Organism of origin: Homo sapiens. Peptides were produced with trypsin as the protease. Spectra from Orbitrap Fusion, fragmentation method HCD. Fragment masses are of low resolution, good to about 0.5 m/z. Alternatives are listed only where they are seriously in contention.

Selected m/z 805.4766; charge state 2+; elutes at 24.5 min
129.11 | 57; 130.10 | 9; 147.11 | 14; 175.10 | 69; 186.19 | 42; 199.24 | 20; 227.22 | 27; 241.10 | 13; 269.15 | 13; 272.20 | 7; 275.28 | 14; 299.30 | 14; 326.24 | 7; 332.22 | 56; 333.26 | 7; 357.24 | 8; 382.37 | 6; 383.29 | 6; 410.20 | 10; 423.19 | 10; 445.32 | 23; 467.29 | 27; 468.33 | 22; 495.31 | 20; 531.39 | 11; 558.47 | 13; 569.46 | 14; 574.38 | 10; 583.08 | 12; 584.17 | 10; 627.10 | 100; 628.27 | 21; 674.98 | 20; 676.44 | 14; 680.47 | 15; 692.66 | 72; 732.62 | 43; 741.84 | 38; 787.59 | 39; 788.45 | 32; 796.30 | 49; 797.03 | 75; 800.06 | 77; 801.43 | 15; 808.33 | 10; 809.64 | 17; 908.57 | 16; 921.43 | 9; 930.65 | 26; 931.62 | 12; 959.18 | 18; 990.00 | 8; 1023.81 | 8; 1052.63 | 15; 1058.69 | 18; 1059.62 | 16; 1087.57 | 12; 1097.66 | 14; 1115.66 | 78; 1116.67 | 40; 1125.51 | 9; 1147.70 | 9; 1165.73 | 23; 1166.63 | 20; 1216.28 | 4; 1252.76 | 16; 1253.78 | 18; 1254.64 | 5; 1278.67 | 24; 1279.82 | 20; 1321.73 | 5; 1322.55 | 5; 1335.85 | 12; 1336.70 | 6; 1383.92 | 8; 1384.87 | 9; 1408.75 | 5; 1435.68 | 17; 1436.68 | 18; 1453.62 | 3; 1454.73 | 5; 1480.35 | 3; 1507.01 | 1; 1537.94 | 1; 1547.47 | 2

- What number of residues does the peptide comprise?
  15 amino acid residues.

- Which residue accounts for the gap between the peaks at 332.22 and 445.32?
  Difference 113.10, in line with leucine or isoleucine (L/I) (residue mass 113.08).

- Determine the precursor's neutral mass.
  By the relation M = (m/z − 1.00728) × 2, M is 1608.939 Da.

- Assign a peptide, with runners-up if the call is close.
  LLMHGKEVGSIIGKK
Assignment confidence: 0.99

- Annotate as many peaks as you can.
  - 129.11: y1-H2O+
- 147.11: y1+
- 199.24: a2+
- 227.22: b2+
- 275.28: y2+
- 332.22: y3+
- 445.32: y4+
- 467.29: a4+
- 495.31: b4+
- 558.47: y5+
- 627.10: y12++
- 680.47: b6+
- 692.66: y13++
- 732.62: b14++
- 796.30: parent-H2O++
- 801.43: y8+
- 908.57: b8+
- 930.65: y9+
- 931.62: y9+ isotope
- 1052.63: b10+
- 1058.69: y10+
- 1097.66: y11-H2O+
- 1115.66: y11+
- 1116.67: y11+ isotope
- 1147.70: b11-H2O+
- 1165.73: b11+
- 1166.63: b11+ isotope
- 1252.76: y12+
- 1278.67: b12+
- 1279.82: b12+ isotope
- 1335.85: b13+
- 1336.70: b13+ isotope
- 1383.92: y13+

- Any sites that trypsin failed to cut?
  Missed sites: 2, after K6 and K14.

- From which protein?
  Poly(rC)-binding protein 1 (PCBP1, Q15365), residues 18 to 32; the same sequence is also encoded elsewhere (other genes: 2).